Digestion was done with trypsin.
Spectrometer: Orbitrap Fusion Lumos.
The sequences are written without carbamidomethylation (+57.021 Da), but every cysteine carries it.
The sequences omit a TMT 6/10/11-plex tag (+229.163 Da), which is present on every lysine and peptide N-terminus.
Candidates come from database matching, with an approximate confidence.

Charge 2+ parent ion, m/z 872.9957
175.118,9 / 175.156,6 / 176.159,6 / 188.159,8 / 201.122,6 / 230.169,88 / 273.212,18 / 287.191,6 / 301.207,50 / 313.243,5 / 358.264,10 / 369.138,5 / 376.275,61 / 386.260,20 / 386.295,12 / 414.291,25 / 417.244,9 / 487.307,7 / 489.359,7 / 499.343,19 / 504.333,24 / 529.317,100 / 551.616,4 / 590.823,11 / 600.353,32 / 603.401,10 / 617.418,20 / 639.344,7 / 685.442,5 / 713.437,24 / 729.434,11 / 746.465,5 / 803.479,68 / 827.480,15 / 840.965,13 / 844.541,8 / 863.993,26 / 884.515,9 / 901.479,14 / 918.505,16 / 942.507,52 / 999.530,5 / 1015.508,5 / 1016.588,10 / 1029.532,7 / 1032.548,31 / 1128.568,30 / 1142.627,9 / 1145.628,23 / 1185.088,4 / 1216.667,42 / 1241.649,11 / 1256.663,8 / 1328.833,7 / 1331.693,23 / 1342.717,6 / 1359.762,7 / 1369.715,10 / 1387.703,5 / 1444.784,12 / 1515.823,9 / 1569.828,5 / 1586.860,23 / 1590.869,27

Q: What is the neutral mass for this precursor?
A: 1743.977 Da = 2 × (m/z − 1.00728).

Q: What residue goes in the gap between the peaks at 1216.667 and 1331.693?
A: The residue mass of aspartate (D) is 115.027, which matches the gap of 115.026.

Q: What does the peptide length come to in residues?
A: Peptide length = 12 residues.

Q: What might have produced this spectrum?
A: AIDALNDGELQK
Probability correct: 0.99

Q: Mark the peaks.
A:
mz,ion
376.28,y1
504.33,y2
617.42,y3
746.47,y4
803.48,y5
918.51,y6
1032.55,y7
1145.63,y8
1216.67,y9
1331.69,y10
1444.78,y11
301.21,b1
414.29,b2
529.32,b3
600.35,b4
713.44,b5
827.48,b6
942.51,b7
999.53,b8
1128.57,b9
1241.65,b10
1369.72,b11
358.26,y1-H2O
487.31,y2-NH3
729.43,y4-NH3
901.48,y6-NH3
273.21,a1
386.30,a2
685.44,a5
863.99,parent-H2O++
230.17,whole tag

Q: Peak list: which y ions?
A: y1, y2, y3, y4, y5, y6, y7, y8, y9, y10 and y11.

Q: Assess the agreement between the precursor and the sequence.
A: Taking 872.9959 as the calculated m/z, the error equals -0.2 ppm.

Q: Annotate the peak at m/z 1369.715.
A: m/z 1369.715 corresponds to b11, i.e. the first 11 residues (AIDALNDGELQ), charge 1+.

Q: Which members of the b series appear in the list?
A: b1, b2, b3, b4, b5, b6, b7, b8, b9, b10 and b11.